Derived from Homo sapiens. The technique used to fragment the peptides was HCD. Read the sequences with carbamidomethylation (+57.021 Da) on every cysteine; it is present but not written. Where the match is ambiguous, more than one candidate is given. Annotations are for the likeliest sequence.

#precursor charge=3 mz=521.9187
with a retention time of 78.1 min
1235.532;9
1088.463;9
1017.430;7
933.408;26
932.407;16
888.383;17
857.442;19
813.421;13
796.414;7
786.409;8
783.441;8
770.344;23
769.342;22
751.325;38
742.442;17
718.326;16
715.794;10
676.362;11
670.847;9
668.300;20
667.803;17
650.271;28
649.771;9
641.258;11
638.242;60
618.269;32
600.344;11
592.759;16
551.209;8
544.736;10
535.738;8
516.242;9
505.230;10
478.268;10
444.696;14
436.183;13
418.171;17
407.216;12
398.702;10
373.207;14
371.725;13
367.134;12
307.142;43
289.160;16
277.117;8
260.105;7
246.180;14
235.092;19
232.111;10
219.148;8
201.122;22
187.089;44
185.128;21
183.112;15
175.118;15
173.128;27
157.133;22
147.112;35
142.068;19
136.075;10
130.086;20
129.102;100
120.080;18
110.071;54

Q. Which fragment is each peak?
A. 147.112 is y1, 307.142 is y2, 436.183 is y3, 551.209 is y4, 638.242 is y5, 751.325 is y6, 888.383 is y7, 444.696 is y7^2+, 1017.430 is y8, 1088.463 is y9, 544.736 is y9^2+, 1235.532 is y10, 618.269 is y10^2+, 667.803 is y11^2+, 718.326 is y12^2+, 676.362 is b6, 813.421 is b7, 407.216 is b7^2+, 129.102 is y1-H2O, 130.086 is y1-NH3, 418.171 is y3-H2O, 398.702 is b7-NH3^2+, 516.242 is p-NH3^3+, 173.128 is internal-TV-CO, 183.112 is internal-TV-H2O, 201.122 is internal-TV, 110.071 is imm(H), 120.080 is imm(F), 668.300 is y11^2+ iso1

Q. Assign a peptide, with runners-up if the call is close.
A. KTVFAEHISDECK, secure

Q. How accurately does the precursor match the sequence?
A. Calculation gives m/z 521.9206, hence an error of -3.6 ppm.

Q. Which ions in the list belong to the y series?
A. y1, y2, y3, y4, y5, y6, y7, y8, y9, y10, y11 and y12.